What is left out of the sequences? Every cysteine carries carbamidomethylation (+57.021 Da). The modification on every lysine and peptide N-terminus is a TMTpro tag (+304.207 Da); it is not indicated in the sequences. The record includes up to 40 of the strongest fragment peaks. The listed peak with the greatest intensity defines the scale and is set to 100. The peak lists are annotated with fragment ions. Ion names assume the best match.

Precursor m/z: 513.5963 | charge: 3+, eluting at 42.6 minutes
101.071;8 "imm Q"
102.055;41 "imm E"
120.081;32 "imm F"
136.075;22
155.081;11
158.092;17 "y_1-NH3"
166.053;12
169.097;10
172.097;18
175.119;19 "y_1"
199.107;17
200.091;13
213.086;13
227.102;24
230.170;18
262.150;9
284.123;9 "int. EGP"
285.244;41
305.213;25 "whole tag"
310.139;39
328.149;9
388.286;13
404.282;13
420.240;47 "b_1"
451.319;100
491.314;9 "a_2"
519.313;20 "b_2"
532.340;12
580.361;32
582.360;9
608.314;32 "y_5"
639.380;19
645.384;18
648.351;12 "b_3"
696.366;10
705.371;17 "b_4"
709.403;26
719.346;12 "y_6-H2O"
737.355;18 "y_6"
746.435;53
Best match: DVEGPEGFQTR
Probability correct: 0.99
Chemical formula: C60[13C]7H104N16[15N]2O23
Mass error: -1.7 ppm
Share of listed intensity explained: 36%
Bond coverage: 7 of 10
Precursor neutral mass: 1537.767 Da
Stretches of unproven order: G7-T10

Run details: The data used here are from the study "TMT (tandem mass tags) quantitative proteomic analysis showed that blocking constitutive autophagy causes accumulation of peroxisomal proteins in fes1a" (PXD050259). Organism(s): Arabidopsis thaliana. Recorded for this sample: material: seedlings; medium: MS solid medium. Protease for the digest: trypsin. Spectra from Q Exactive HF, fragmentation method HCD.